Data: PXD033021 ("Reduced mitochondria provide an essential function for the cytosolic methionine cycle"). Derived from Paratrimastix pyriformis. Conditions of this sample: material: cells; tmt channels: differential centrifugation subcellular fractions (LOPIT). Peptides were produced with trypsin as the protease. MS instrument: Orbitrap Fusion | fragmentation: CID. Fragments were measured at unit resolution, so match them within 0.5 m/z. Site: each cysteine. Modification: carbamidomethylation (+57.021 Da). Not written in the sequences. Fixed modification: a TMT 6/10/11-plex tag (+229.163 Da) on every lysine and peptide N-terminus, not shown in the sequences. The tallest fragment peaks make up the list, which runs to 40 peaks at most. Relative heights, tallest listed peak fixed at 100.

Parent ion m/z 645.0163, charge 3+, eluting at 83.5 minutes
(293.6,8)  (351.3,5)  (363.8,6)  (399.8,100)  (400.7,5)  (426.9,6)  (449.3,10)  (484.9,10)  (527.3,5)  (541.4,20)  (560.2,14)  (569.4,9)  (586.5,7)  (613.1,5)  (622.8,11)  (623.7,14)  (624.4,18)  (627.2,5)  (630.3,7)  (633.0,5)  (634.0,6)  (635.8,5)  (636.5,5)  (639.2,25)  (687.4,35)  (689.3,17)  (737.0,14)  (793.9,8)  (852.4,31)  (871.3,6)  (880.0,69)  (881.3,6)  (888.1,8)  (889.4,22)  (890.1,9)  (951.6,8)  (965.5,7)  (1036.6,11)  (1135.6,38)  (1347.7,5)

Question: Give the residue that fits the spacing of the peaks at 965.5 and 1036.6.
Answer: The distance between the peaks is 71.1, which fits the residue mass of alanine (A), 71.0.

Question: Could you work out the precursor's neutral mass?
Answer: 1932.027 Da; that is (m/z − 1.00728) times 3.

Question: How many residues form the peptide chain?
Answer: Length: 15 residues.

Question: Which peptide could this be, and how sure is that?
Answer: TVRPDVAIYEVNGDR
Est. probability: 99%

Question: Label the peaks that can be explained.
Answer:
y5 560.2
y6 689.3
y7 852.4
y7^2 426.9
y8 965.5
y9 1036.6
y10 1135.6
y12 1347.7
b3 586.5
b5^2 399.8
b6^2 449.3
b7^2 484.9
b8^2 541.4
b9^2 622.8
b10^2 687.4
b11^2 737.0
b12^2 793.9
b14^2 880.0
b3-17 569.4
b7-17 951.6
precursor-18^3 639.2